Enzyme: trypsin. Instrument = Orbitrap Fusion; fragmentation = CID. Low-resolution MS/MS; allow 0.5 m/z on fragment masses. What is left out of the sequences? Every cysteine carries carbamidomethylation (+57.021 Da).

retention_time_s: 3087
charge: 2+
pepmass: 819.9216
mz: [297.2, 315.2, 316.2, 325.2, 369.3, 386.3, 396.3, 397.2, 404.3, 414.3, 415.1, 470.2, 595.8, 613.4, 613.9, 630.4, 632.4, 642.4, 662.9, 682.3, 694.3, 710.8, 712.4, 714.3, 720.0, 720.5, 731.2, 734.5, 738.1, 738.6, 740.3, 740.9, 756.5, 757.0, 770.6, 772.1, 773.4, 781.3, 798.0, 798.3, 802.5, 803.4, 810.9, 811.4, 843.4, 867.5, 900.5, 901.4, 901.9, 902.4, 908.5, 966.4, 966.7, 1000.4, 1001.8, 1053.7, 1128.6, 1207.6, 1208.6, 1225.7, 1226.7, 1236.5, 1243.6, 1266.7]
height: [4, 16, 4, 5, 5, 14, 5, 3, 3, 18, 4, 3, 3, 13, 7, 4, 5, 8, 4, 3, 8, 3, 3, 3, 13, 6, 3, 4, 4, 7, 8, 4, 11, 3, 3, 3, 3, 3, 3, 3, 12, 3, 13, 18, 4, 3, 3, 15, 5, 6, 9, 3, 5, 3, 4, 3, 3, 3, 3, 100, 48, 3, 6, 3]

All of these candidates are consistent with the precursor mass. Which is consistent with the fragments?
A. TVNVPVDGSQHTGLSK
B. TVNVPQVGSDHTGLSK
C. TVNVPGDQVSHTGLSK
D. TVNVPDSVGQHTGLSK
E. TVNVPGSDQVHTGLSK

Result: B, TVNVPQVGSDHTGLSK. A count of matched b and y ions gives 10 for A, 13 for B, 11 for C, 10 for D and 11 for E.

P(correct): 99%
Fragment annotation:
* 297.2 = b3-H2O
* 315.2 = b3
* 386.3 = a4 or y4-H2O
* 396.3 = b4-H2O
* 404.3 = y4
* 414.3 = b4
* 613.4 = y12 2+
* 642.4 = y6
* 720.0 = y14 2+
* 720.5 = b7-H2O
* 738.6 = b7
* 740.3 = y7-NH3
* 810.9 = parent-H2O 2+
* 901.4 = y9
* 1128.6 = y11
* 1208.6 = y12-NH3
* 1225.7 = y12
* 1226.7 = y12 isotope